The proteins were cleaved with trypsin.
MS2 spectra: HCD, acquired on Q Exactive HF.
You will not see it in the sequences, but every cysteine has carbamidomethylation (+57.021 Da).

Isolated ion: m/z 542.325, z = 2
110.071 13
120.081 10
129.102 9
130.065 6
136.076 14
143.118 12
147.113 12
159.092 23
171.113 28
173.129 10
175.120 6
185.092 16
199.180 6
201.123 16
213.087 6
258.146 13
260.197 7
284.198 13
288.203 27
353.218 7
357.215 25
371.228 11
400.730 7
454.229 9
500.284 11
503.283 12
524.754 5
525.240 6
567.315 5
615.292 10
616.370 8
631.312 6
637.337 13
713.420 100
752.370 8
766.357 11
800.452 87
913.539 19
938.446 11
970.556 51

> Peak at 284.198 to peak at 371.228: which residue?
Observed difference: 87.030. Matching residue: serine (S). Residue mass: 87.032.

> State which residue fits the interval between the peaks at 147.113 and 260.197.
gap=113.084; residue=leucine or isoleucine (L/I); residue mass=113.084

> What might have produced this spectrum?
LGLSPLNELK
Estimated confidence: 0.99

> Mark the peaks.
| m/z | ion |
|---|---|
| 129.102 | y1-H2O |
| 143.118 | a2 |
| 147.113 | y1 |
| 171.113 | b2 |
| 173.129 | int(LS-CO) |
| 185.092 | int(SP) |
| 201.123 | int(LS) |
| 258.146 | int(GLS) |
| 260.197 | y2 |
| 284.198 | b3 |
| 353.218 | b4-H2O |
| 357.215 | y6(2+) |
| 371.228 | b4 |
| 400.730 | y7(2+) |
| 454.229 | int(PLNE) |
| 503.283 | y4 |
| 567.315 | int(PLNEL) |
| 616.370 | y5 |
| 713.420 | y6 |
| 800.452 | y7 |
| 913.539 | y8 |
| 970.556 | y9 |

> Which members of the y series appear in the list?
y1, y2, y4, y5, y6, y7, y8 and y9.